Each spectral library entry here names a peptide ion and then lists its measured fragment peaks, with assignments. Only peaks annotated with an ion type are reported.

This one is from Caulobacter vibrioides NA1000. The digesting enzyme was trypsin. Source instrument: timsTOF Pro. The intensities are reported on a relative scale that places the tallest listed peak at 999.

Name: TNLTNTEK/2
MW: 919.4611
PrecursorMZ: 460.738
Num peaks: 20
216.098 51 b2
258.145 56 y2-18
276.156 44 y2
299.132 25 internal TNT-18
312.154 43 b3-17
317.143 35 internal TNT
329.178 42 b3
359.193 58 y3-18
377.203 231 y3
412.219 31 b4-18
413.205 77 b4-17
430.231 27 b4
446.187 53 internal TNTE
491.246 543 y4
574.278 192 y5-18
592.293 999 y5
687.367 140 y6-18
705.378 993 y6
802.395 332 y7-17
819.421 228 y7
Est. probability: 99%